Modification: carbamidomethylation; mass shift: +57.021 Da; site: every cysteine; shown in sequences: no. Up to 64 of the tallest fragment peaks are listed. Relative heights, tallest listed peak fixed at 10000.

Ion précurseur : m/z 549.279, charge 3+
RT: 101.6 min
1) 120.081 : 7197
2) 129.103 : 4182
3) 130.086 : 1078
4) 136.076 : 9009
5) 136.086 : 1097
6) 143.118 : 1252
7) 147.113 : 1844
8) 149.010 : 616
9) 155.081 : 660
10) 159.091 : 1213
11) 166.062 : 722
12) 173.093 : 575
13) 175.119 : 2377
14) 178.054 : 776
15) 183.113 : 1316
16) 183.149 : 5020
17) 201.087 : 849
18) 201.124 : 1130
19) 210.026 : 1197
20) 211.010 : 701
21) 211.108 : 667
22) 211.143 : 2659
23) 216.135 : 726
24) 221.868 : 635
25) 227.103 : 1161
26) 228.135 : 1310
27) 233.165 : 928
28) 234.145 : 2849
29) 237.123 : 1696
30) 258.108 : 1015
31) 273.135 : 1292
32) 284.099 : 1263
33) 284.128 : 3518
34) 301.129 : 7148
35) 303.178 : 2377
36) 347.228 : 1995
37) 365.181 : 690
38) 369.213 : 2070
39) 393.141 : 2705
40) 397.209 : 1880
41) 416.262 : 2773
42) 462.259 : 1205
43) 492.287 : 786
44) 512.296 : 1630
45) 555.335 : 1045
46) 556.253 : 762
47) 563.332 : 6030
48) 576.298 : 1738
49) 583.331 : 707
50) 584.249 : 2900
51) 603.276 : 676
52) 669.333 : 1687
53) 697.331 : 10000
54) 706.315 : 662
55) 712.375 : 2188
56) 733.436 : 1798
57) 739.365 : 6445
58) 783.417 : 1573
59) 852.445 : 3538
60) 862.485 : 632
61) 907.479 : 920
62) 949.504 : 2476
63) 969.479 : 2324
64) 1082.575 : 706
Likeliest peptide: YHPEGLPLYNDLSK 0.99
Modifications: none; Source protein: 50s ribosomal protein L13-like protein (LtaPh_3436000, A0A640KTI1); Position in protein: 21-34; Precursor neutral mass: 1644.815 Da; Order not shown by the fragments: Y1-H2, P3-G5
Identified fragments: 697.331 is b6; 136.076 is imm Y; 301.129 is b2; 739.365 is y6; 183.149 is internal-LP-CO; 129.103 is y1-H2O; 852.445 is y7; 584.249 is b5; 234.145 is y2; 393.141 is internal-YND; 211.143 is internal-LP; 949.504 is y8; 347.228 is y3; 397.209 is internal-PEGL; 147.113 is y1; 576.298 is y5; 669.333 is a6; 183.113 is internal-LS-H2O; 273.135 is a2; 462.259 is y4; 227.103 is internal-PE; 201.124 is internal-LS; 130.086 is y1-NH3; 907.479 is b8; 556.253 is a5; 216.135 is y2-H2O; 603.276 is internal-PLYND
Likely also present: RLNQAEAEGIFLAGR/3 at m/z 548.97, with 175.119 is y1; 303.178 is y3; 416.262 is y4; 512.296 is b4; 563.332 is y5; 583.331 is b5; 712.375 is b6; 733.436 is y7; 783.417 is b7; 862.485 is y8; 969.479 is b9

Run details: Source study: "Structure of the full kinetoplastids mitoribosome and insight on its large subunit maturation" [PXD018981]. The study's record names Leishmania tarentolae and Trypanosoma cruzi cruzi. Digested with trypsin. Tandem mass spectra were obtained on Q Exactive.